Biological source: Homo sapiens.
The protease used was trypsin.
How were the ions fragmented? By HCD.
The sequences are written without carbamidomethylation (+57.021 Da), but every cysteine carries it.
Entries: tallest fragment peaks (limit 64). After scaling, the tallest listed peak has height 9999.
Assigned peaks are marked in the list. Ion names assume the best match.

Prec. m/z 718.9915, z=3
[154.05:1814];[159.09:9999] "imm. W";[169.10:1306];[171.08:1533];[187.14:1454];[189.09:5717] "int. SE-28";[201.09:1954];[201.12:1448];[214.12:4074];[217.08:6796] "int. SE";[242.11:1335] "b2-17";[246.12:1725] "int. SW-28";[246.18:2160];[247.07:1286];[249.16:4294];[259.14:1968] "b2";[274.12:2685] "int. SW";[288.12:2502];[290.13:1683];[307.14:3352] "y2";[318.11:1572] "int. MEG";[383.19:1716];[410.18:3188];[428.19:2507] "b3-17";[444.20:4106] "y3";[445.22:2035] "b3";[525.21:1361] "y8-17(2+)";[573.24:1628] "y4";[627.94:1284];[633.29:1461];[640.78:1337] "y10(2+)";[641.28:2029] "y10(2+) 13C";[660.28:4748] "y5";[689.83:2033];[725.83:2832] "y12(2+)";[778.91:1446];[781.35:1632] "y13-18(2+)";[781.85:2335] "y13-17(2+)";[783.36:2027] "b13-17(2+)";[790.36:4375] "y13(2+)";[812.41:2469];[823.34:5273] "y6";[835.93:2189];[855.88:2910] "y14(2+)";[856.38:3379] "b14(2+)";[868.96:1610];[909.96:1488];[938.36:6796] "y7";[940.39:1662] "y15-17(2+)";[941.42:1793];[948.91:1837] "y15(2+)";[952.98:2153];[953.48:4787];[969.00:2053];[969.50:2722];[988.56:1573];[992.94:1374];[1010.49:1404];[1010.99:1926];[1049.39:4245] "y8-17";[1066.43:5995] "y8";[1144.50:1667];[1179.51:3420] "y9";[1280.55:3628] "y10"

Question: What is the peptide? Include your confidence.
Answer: (+43.01)-KSWMEGLTLQDYSEHCK
Posterior probability: 99%

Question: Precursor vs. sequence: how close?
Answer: The expected m/z is 718.9910, making the error +0.8 ppm.